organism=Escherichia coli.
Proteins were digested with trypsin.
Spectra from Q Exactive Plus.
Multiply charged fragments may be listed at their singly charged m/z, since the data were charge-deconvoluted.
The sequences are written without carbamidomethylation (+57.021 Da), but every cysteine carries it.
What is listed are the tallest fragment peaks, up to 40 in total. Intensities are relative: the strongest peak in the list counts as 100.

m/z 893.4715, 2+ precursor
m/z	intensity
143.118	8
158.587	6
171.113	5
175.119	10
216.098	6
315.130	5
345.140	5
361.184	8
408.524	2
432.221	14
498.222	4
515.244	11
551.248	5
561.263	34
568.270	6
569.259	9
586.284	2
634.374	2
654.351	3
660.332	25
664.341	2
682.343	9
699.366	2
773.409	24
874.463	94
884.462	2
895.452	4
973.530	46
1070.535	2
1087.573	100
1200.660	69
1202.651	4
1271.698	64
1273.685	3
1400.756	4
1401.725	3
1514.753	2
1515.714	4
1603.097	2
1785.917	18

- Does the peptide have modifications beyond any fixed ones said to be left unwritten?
  None.

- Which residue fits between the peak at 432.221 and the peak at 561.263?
  A residue mass of 129.043, that of glutamate (E), matches the observed gap of 129.042.

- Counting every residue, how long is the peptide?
  A total of 17 residues.

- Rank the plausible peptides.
  1) GLTNEALNVTLVEAGER [near certain, 99%]

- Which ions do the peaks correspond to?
  a2 = 143.12, b2 = 171.11, y1 = 175.12, int. TN = 216.10, int. NEA = 315.13, int. TNE = 345.14, y3 = 361.18, y4 = 432.22, b5-NH3 = 498.22, b5 = 515.24, y5 = 561.26, b6-H2O = 568.27, b6-NH3 = 569.26, b6 = 586.28, y6 = 660.33, b7-NH3 = 682.34, b7 = 699.37, y7 = 773.41, y8 = 874.46, precursor-H2O 2+ = 884.46, b9-NH3 = 895.45, y9 = 973.53, y10 = 1087.57, y11 = 1200.66, y12 = 1271.70, y13 = 1400.76